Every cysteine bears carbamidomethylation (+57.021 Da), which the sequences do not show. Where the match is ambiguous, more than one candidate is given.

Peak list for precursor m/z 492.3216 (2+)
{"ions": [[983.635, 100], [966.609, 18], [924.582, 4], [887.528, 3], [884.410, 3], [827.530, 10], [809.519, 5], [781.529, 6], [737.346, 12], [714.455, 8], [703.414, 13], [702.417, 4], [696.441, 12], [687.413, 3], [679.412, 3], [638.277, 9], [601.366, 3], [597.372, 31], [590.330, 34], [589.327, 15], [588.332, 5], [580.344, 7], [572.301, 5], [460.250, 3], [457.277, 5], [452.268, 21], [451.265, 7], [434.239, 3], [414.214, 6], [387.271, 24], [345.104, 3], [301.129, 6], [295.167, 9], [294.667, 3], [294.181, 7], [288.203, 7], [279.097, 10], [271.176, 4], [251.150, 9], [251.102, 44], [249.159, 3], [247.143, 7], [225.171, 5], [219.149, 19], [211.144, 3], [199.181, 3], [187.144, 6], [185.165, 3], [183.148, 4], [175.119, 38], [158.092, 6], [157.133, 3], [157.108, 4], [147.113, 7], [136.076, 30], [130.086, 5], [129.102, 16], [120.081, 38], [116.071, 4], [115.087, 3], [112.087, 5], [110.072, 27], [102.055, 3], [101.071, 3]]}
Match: RLIVDVIR
Estimated confidence: very strong
Close rivals: -
Formula: C44H82N14O11; Calculated mass: 982.6287 Da; Precursor error: -0.1 ppm; Explained intensity: 37%; Protein match: Ras GTPase-activating-like protein IQGAP1 (IQGAP1, P46940); Location: 1390-1397; Species: Homo sapiens; Residues the ladder does not order: V4-D5
Identified fragments:
175.119	y1
288.203	y2
387.271	y3
601.366	y5
714.455	y6
827.530	y7
597.372	b5
696.441	b6
809.519	b7
157.108	y1-H2O
158.092	y1-NH3
271.176	y2-NH3
580.344	b5-NH3
679.412	b6-NH3
781.529	a7
983.635	p
112.087	immonium R-NH3

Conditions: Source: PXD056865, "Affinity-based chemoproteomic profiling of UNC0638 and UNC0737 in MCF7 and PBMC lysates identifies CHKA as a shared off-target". Sample from Homo sapiens. Sample details: strain: MCF7; material: whole cell lysate; extract: affinity pull-down on immobilised UNC0965 (biotinylated UNC0638). Protease: trypsin. MS instrument: Q Exactive. The peak lists were processed by MaxQuant, which moves fragments of known charge to their 1+ m/z.